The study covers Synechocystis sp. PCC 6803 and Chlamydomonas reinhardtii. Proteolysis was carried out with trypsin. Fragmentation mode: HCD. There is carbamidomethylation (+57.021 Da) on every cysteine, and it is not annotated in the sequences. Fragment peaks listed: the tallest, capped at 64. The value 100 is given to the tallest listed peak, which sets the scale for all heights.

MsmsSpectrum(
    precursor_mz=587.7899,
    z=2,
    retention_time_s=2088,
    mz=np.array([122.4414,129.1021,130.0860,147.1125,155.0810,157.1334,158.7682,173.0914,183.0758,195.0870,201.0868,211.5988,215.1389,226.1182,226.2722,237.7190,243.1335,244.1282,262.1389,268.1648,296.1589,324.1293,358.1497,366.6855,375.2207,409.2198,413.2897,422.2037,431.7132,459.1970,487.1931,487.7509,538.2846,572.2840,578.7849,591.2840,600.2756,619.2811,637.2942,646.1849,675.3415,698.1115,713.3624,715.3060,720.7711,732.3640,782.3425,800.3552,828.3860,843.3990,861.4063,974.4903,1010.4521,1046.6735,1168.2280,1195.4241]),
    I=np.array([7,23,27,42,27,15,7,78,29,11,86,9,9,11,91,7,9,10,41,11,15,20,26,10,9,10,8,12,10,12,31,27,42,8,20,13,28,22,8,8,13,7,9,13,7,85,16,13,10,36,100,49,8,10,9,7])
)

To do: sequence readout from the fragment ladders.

The precursor m/z of 587.7899 at charge 2+ translates to a neutral mass of 1173.565 Da.

y series, C-terminal end first, starting from the mass of water plus a proton (19.018):
y1 147.1125: +128.0947 = K
y2 262.1389: +115.0264 = D
y3 375.2207: +113.0818 = L/I
y4 538.2846: +163.0639 = Y
y5 675.3415: +137.0569 = H
y6 732.3640: +57.0225 = G
y7 861.4063: +129.0423 = E
y8 974.4903: +113.0840 = L/I
Intact peptide (MH+) less the final y ion: 200.08 = a gap (could be A + E, in either order)

For the b series, read from the N-terminus and start from a proton (1.007):
b2 201.0868: +200.0795 = a gap (could be A + E, in either order)
b? 637.2942: +436.2074 = a stretch of undetermined residues
b? 800.3552: +163.0610 = Y
Subtract the last b ion from the whole peptide (MH+, less water): 356.21 = a stretch of undetermined residues

Together the steps give <gap 200.0795>LEGHYLDK, with each open stretch written as its mass. Mass does not tell L from I, so L stands for either.

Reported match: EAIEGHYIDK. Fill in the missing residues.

EA weighs 200.080, for the gap of 200.0795.
Its calculated mass is 1173.567 Da, and the precursor gives 1173.565.

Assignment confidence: confident
Annotation: 147.1125 y1; 262.1389 y2; 375.2207 y3; 538.2846 y4; 675.3415 y5; 732.3640 y6; 366.6855 y6^2; 861.4063 y7; 974.4903 y8; 487.7509 y8^2; 201.0868 b2; 637.2942 b6; 800.3552 b7; 129.1021 y1-H2O; 130.0860 y1-NH3; 244.1282 y2-H2O; 843.3990 y7-H2O; 422.2037 y7-H2O^2; 183.0758 b2-H2O; 296.1589 b3-H2O; 619.2811 b6-H2O; 782.3425 b7-H2O; 1010.4521 b9-H2O; 173.0914 a2; 578.7849 parent-H2O^2; 195.0870 internal-GH; 215.1389 internal-IE-CO; 243.1335 internal-IE; 324.1293 internal-EGH; 358.1497 internal-GHY; 487.1931 internal-EGHY